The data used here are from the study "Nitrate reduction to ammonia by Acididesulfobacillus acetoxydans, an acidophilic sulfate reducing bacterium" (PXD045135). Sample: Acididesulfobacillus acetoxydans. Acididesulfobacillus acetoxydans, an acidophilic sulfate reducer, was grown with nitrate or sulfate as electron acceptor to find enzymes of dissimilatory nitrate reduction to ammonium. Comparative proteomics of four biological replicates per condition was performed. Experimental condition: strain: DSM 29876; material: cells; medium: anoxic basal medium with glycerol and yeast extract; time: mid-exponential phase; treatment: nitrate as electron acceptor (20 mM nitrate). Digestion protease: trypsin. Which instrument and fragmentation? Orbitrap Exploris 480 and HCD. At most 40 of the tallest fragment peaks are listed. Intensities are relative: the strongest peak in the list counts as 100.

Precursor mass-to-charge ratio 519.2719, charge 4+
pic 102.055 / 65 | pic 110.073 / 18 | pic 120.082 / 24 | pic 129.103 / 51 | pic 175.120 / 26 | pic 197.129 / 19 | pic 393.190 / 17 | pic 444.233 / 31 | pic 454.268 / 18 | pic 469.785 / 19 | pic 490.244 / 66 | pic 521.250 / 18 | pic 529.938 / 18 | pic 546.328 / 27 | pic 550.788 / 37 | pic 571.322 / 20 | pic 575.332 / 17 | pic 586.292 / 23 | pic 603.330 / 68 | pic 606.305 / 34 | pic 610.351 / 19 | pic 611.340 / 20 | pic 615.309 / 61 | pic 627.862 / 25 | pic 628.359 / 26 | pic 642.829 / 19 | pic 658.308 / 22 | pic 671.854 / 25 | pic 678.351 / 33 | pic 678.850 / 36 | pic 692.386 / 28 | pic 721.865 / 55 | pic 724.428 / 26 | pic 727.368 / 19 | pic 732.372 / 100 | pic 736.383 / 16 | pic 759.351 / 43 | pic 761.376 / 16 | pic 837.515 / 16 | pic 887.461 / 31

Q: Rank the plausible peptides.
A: RFEGLEIENVKTHQMSR - 99%

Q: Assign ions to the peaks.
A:
- imm. E, 102.06
- imm. H, 110.07
- imm. F, 120.08
- y1, 175.12
- y3, 393.19
- y7++, 444.23
- b4, 490.24
- y4, 521.25
- y9++, 550.79
- a5, 575.33
- b5-NH3, 586.29
- b5, 603.33
- y10-H2O++, 606.31
- y10++, 615.31
- y5, 658.31
- y11++, 671.85
- y12-H2O++, 727.37
- b6, 732.37
- y12++, 736.38
- y6, 759.35
- y7, 887.46

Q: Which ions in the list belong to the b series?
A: b4, b5 and b6.